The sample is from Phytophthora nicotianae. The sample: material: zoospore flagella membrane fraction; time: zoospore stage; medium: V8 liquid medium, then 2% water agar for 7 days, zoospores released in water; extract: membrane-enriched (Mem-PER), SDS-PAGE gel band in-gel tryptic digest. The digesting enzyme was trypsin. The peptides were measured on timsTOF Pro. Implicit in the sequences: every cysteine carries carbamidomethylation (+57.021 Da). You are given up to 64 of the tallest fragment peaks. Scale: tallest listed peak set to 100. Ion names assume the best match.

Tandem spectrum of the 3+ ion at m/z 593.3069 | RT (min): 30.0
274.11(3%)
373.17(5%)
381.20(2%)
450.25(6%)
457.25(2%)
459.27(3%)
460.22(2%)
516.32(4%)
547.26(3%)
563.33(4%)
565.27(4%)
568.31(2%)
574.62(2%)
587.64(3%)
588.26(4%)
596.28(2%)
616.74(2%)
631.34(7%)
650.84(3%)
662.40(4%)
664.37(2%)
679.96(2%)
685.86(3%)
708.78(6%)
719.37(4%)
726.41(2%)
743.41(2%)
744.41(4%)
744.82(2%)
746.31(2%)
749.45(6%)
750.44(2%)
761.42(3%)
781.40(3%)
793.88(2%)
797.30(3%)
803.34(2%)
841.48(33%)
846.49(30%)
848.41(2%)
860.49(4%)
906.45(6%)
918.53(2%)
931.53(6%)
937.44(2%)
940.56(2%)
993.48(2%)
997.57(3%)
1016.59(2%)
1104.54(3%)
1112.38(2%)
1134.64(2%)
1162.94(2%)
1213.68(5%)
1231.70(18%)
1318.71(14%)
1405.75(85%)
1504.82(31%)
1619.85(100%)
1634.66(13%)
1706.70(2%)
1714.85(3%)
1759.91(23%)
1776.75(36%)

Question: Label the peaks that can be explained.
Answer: y15 at 1619.85 | y13 at 1405.75 | y7 at 841.48 | y14 at 1504.82 | y11 at 1231.70 | y12 at 1318.71 | y5 at 631.34 | y11-H2O at 1213.68 | b4 at 373.17 | y4 at 516.32 | y14-NH3²⁺ at 744.41 | prec-NH3³⁺ at 587.64 | y9 at 997.57 | b10-H2O²⁺ at 460.22 | y8 at 940.56 | b10 at 937.44 | y10 at 1134.64 | y6-H2O at 726.41

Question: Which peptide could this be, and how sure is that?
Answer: GTDVSSPHGVPLDLLDR
How sure: 99%

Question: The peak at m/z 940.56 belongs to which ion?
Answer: At m/z 940.56: y8, corresponding to the last 8 residues (VPLDLLDR), charge 1+.

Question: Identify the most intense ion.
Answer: m/z: 1619.85 | Ion: y15 | Description: the last 15 residues (DVSSPHGVPLDLLDR), charge 1+

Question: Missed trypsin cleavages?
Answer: Missed sites: 0.

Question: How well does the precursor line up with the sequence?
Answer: The m/z should be 593.3075 in theory, so the error is -1.0 ppm.